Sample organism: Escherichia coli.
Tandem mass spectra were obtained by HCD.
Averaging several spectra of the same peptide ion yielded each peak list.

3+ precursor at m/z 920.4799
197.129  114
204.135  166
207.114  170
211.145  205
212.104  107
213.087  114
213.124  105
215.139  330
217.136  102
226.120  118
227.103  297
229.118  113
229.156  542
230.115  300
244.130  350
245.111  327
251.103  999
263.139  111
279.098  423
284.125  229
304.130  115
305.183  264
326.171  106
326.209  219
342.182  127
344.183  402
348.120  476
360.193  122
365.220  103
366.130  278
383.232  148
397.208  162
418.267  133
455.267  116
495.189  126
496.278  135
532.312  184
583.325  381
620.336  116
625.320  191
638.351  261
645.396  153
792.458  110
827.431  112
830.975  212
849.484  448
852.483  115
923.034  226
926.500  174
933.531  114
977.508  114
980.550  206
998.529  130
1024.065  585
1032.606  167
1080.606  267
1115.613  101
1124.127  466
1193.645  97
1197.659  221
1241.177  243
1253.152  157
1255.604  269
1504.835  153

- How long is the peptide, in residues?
  Number of residues: 26.

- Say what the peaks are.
  204.135	y(2)
305.183	y(3)
418.267	y(4)
532.312	y(5)
645.396	y(6)
792.458	y(7)
849.484	y(8)
1193.645	y(12)
1504.835	y(15)
830.975	y(16)^2
923.034	y(18)^2
980.550	y(19)^2
1024.065	y(20)^2
1080.606	y(21)^2
1124.127	y(22)^2
1197.659	y(23)^2
1241.177	y(24)^2
279.098	b(2)
366.130	b(3)
1255.604	b(11)
1115.613	y(22)-NH3^2
348.120	b(3)-H2O
495.189	b(4)-H2O
251.103	a(2)
197.129	LT-H2O internal
211.145	PL internal
215.139	LT internal

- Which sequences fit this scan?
    DYSFSLSDALRPLTSSVAGFLNLTGK, 0.99

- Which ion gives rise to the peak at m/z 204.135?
  The ion observed at m/z 204.135 is y(2). It represents the last 2 residues (GK), charge 1+.

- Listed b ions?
  b2, b3 and b11.